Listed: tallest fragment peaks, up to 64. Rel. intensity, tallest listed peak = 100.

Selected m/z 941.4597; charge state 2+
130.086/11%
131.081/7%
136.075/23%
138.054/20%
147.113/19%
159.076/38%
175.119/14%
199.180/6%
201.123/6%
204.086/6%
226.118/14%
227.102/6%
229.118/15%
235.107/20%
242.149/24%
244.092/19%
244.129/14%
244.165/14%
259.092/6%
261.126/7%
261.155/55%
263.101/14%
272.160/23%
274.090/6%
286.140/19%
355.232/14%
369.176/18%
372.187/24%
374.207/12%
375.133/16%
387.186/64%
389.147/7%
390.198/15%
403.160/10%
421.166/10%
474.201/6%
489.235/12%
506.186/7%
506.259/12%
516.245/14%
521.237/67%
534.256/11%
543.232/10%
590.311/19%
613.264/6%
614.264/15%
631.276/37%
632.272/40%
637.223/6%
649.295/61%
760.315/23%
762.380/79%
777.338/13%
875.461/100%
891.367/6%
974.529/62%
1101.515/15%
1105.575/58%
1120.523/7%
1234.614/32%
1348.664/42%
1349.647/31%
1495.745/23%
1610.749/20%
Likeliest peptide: TGLDFNEMVLLQMENK
Reliability: near certain
Modifications: none
Molecular formula: C81H132N20O27S2
Error: +1.9 ppm
Intensity explained: 80%
Bond coverage: 14 of 15
Fragment annotation:
130.086/11% <y1-NH3>
131.081/7% <a2>
136.075/23% <?>
138.054/20% <?>
147.113/19% <y1>
159.076/38% <b2>
175.119/14% <?>
199.180/6% <?>
201.123/6% <int(LD-CO)>
204.086/6% <?>
226.118/14% <?>
227.102/6% <?>
229.118/15% <int(LD)>
235.107/20% <int(DF-CO)>
242.149/24% <int(LQ)>
244.092/19% <int(NE)>
244.129/14% <y2-NH3>
244.165/14% <a3>
259.092/6% <?>
261.126/7% <?>
261.155/55% <y2>
263.101/14% <int(DF)>
272.160/23% <b3>
274.090/6% <?>
286.140/19% <int(GLD)>
355.232/14% <int(LLQ)>
369.176/18% <b4-H2O>
372.187/24% <y3-H2O>
374.207/12% <?>
375.133/16% <int(NEM)>
387.186/64% <b4>
389.147/7% <int(QME)>
390.198/15% <y3>
403.160/10% <?>
421.166/10% <?>
474.201/6% <int(NEMV)>
489.235/12% <?>
506.186/7% <int(DFNE)>
506.259/12% <a5>
516.245/14% <b5-H2O>
521.237/67% <y4>
534.256/11% <b5>
543.232/10% <?>
590.311/19% <?>
613.264/6% <?>
614.264/15% <?>
631.276/37% <b6-NH3>
632.272/40% <y5-NH3>
637.223/6% <?>
649.295/61% <y5>
760.315/23% <b7-NH3>
762.380/79% <y6>
777.338/13% <b7>
875.461/100% <y7>
891.367/6% <?>
974.529/62% <y8>
1101.515/15% <?>
1105.575/58% <y9>
1120.523/7% <b10>
1234.614/32% <y10>
1348.664/42% <y11>
1349.647/31% <?>
1495.745/23% <?>
1610.749/20% <y13>

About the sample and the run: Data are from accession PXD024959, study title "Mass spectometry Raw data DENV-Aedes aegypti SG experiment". The study's record names Aedes aegypti and Dengue virus. Protease for the digest: trypsin.